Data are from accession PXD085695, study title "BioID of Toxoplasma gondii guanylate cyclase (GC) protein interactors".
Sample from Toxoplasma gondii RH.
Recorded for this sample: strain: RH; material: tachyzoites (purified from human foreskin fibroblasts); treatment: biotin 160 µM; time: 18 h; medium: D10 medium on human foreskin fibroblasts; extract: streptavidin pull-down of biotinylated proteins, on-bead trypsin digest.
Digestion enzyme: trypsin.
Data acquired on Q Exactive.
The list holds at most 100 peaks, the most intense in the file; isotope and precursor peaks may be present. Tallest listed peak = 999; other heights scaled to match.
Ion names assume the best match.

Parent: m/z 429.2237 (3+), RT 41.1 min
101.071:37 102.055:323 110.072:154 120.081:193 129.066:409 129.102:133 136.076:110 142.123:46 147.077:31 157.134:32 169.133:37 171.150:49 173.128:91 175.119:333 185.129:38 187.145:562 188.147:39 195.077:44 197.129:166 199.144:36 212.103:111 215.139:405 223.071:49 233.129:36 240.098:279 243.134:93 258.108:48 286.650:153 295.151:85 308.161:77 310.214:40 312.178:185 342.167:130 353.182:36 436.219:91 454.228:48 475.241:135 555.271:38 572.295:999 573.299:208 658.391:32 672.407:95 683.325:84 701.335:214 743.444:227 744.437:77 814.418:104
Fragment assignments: Imm-Q at 101.071 | a1 at 102.055 | Imm-H at 110.072 | Imm-Y at 136.076 | y1 at 175.119 | internal LT-CO at 187.145 | internal LT-CO isotope at 188.147 | internal LT-H2O at 197.129 | internal LT at 215.139 | b2-H2O at 240.098 | internal LE at 243.134 | b2 at 258.108 | y4^2+ at 286.650 | y2-NH3 at 295.151 | y2 at 312.178 | y5-H2O^2+ at 342.167 | b3-H2O at 353.182 | b4-H2O at 454.228 | y3 at 475.241 | y4-NH3 at 555.271 | y4 at 572.295 | y4 isotope at 573.299 | y5-H2O at 683.325 | y5 at 701.335 | y6 at 814.418
Proposed peptides:
1) EQLTLEPYHR (confidence 0.99)
Mods: none; Formula: C57H88N16O18; Backbone bonds with an ion: 7 of 9; Protein's organism: Toxoplasma gondii; Observed mass: 1284.649 Da; Order taken from the database: E1-Q2, L3-T4